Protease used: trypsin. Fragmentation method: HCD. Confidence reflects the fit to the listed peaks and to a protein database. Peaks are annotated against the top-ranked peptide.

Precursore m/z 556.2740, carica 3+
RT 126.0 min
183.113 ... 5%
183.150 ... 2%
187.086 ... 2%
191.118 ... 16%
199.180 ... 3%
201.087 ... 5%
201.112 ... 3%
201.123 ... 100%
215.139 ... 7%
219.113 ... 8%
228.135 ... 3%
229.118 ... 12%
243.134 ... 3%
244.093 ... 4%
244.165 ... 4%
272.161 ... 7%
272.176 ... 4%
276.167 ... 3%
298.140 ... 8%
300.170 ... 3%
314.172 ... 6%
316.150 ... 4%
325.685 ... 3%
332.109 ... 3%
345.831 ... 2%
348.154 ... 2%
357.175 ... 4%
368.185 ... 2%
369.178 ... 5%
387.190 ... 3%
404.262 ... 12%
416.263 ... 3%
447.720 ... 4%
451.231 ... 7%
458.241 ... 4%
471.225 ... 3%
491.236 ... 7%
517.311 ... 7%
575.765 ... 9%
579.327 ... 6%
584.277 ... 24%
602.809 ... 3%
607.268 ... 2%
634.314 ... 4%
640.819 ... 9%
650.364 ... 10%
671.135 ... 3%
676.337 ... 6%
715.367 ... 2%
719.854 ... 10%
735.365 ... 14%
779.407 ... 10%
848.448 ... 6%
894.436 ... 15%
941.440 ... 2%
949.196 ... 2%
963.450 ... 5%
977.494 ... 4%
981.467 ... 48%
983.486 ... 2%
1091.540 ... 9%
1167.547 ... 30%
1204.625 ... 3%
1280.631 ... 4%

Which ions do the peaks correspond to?
451.23 (y3+), 579.33 (y4+), 650.36 (y5+), 325.69 (y5++), 779.41 (y6+), 894.44 (y7+), 447.72 (y7++), 981.47 (y8+), 491.24 (y8++), 1167.55 (y9+), 584.28 (y9++), 1280.63 (y10+), 640.82 (y10++), 676.34 (y11++), 719.85 (y12++), 229.12 (b2+), 316.15 (b3+), 387.19 (b4+), 963.45 (y8-H2O+), 575.77 (y9-NH3++), 298.14 (b3-H2O+), 369.18 (b4-H2O+), 201.12 (a2+), 201.09 (int. EA), 272.16 (int. ISA), 272.18 (int. IW-CO), 300.17 (int. IW), 332.11 (int. SDE), 458.24 (int. SAIW)

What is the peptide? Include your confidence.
{"DISAIWSDEAKFER": "99%"}
Probable co-eluting peptide: FAELINEITDDTRK, 3+, precursor 555.62. Ions: 219.11 (b2+), 348.15 (b3+), 404.26 (y3+), 634.31 (y5+), 735.37 (y6+), 848.45 (y7+), 977.49 (y8+), 1091.54 (y9+), 1204.63 (y10+)